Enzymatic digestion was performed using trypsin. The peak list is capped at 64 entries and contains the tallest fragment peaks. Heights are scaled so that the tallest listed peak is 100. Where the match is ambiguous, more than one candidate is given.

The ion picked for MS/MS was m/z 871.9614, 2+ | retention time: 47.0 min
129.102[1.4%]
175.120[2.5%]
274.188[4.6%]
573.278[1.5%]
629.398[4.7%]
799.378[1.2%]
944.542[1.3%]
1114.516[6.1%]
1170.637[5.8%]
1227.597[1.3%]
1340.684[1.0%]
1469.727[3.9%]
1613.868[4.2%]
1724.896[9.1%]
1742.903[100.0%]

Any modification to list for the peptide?
No modifications to list.

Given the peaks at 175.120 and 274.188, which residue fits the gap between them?
A difference of 99.068 is observed; it matches valine (V), residue mass 99.068.

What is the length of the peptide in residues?
14 residues.

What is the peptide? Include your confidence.
EWTRPESLDLLEVR (prob. 0.99)

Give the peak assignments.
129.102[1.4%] [?]
175.120[2.5%] [y_1]
274.188[4.6%] [y_2]
573.278[1.5%] [b_4]
629.398[4.7%] [y_5]
799.378[1.2%] [b_6]
944.542[1.3%] [y_8]
1114.516[6.1%] [b_9]
1170.637[5.8%] [y_10]
1227.597[1.3%] [b_10]
1340.684[1.0%] [b_11]
1469.727[3.9%] [b_12]
1613.868[4.2%] [y_13]
1724.896[9.1%] [?]
1742.903[100.0%] [prec]